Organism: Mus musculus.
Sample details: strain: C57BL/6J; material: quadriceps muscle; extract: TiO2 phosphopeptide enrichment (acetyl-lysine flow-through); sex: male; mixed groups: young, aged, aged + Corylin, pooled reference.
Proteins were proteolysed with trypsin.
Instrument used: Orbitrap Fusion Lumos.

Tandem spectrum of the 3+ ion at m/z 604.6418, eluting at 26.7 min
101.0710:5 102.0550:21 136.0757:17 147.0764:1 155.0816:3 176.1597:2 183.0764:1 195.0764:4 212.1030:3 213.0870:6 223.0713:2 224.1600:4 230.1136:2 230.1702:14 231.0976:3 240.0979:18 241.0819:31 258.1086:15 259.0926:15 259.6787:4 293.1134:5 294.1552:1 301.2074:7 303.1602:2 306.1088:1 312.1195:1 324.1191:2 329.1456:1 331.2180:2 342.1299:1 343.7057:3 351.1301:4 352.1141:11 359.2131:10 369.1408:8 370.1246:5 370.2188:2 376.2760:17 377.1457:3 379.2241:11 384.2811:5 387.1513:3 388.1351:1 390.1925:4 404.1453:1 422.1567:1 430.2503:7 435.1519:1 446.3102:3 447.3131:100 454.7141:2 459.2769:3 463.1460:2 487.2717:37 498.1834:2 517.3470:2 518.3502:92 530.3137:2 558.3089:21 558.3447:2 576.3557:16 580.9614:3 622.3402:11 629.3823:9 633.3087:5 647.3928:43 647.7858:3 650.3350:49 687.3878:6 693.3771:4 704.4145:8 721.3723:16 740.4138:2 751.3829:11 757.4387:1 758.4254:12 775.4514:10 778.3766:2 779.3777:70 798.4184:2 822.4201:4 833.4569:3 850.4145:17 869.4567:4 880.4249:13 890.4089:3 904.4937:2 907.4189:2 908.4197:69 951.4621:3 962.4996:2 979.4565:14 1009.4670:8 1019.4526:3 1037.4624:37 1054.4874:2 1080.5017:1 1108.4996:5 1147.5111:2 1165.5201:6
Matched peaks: 447.3131 (y2), 224.1600 (y2++), 518.3502 (y3), 259.6787 (y3++), 647.3928 (y4), 775.4514 (y5), 904.4937 (y6), 359.2131 (b1), 487.2717 (b2), 650.3350 (b3), 779.3777 (b4), 908.4197 (b5), 1037.4624 (b6), 1165.5201 (b7), 629.3823 (y4-H2O), 757.4387 (y5-H2O), 758.4254 (y5-NH3), 379.2241 (y5-H2O++), 633.3087 (b3-NH3), 890.4089 (b5-H2O), 1019.4526 (b6-H2O), 1147.5111 (b7-H2O), 331.2180 (a1), 459.2769 (a2), 622.3402 (a3), 751.3829 (a4), 880.4249 (a5), 1009.4670 (a6), 230.1136 (EQ-CO internal), 231.0976 (EE-CO internal), 240.0979 (EQ-H2O internal), 241.0819 (EE-H2O internal), 258.1086 (EQ internal), 259.0926 (EE internal), 293.1134 (YE internal), 329.1456 (QEA internal), 369.1408 (EEQ-H2O internal), 370.1246 (EEE-H2O internal), 387.1513 (EEQ internal), 388.1351 (EEE internal), 404.1453 (YEE-H2O internal), 422.1567 (YEE internal), 558.3447 (EAK[TMT6plex] internal), 101.0710 (imm. Q), 102.0550 (imm. E), 136.0757 (imm. Y), 230.1702 (cleaved tag)
Peptide: [TMT6plex]-EQYEEEQEAK[TMT6plex]A
P(correct): 0.99
Other possibilities: nothing close
Elemental formula: C72[13C]8H124N16[15N]2O29; Theoretical neutral mass: 1810.8991 Da; Intensity explained: 76%; Cleavages seen: 9 of 10; Residues whose order the peaks leave open: K10-A11